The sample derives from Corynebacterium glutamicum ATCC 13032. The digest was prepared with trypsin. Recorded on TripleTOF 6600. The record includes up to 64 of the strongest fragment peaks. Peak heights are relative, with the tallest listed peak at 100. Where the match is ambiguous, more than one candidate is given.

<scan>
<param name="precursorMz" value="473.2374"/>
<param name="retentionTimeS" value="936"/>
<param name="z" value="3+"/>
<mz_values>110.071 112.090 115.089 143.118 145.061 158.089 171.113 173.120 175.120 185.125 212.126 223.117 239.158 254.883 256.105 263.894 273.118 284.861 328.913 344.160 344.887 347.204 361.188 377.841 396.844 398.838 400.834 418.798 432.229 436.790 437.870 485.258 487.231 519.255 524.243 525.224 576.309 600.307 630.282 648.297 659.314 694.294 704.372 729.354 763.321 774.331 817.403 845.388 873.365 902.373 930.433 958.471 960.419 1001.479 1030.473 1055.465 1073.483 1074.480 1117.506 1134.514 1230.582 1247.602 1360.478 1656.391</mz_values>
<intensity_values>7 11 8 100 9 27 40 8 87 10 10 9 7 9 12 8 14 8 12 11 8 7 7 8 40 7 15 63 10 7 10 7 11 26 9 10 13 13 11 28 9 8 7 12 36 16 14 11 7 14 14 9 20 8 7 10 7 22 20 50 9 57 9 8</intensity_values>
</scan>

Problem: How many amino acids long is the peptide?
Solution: It contains 14 residues.

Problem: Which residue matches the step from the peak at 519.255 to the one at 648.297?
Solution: Gap: 129.042 | Match: glutamate (E) | Residue mass: 129.043

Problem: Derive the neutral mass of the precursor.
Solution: The neutral mass is 1416.690 Da, from (m/z − 1.00728) × 3.

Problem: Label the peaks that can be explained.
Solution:
m/z 175.120: y(1)+ +R
m/z 361.188: y(3)+ +AD
m/z 519.255: y(5)+ +SA
m/z 648.297: y(6)+ +E
m/z 763.321: y(7)+ +D
m/z 524.243: y(10)++ +GAR
m/z 1134.514: y(11)+ +S
m/z 1247.602: y(12)+ +L
m/z 171.113: b(2)+ +AV
m/z 273.118: y(2)-NH3+
m/z 344.160: y(3)-NH3+
m/z 630.282: y(6)-H2O+
m/z 1030.473: y(10)-NH3+
m/z 1117.506: y(11)-NH3+
m/z 1230.582: y(12)-NH3+
m/z 143.118: a(2)+
m/z 145.061: internal SG

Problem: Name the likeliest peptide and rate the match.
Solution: AVLSGARDESAADR, 0.99

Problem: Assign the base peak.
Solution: Peak m/z 143.118 -> a(2)+: the first 2 residues (AV), charge 1+, minus CO.

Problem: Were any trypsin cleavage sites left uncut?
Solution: 1 missed: after R7.